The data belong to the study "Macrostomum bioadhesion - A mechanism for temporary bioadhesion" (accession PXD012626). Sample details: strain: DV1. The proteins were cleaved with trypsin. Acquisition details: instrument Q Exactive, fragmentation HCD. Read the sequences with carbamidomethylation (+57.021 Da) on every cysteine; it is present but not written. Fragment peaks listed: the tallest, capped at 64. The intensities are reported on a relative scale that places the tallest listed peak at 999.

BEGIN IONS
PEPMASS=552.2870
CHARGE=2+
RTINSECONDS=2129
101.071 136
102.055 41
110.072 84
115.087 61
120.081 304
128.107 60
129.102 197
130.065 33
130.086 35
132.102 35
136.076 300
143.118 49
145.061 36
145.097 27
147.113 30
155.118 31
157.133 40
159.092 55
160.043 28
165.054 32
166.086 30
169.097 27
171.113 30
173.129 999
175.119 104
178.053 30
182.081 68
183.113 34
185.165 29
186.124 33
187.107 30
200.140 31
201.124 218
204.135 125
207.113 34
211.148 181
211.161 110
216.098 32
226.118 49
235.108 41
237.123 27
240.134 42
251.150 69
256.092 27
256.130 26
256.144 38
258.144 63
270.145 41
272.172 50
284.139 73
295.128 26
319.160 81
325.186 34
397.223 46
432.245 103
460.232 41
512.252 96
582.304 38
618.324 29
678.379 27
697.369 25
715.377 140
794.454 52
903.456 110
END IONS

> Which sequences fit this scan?
TVSTPWLDGK [90%]

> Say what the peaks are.
| m/z | ion |
|---|---|
| 147.113 | y1 |
| 204.135 | y2 |
| 319.160 | y3 |
| 432.245 | y4 |
| 618.324 | y5 |
| 715.377 | y6 |
| 903.456 | y8 |
| 201.124 | b2 |
| 129.102 | y1-H2O |
| 130.086 | y1-NH3 |
| 186.124 | y2-H2O |
| 187.107 | y2-NH3 |
| 697.369 | y6-H2O |
| 183.113 | b2-H2O |
| 270.145 | b3-H2O |
| 173.129 | a2 |
| 397.223 | internal PWL |
| 512.252 | internal PWLD |
| 159.092 | immonium W |

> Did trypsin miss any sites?
No site was missed.

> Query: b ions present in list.
b2.

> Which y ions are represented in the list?
y1, y2, y3, y4, y5, y6 and y8.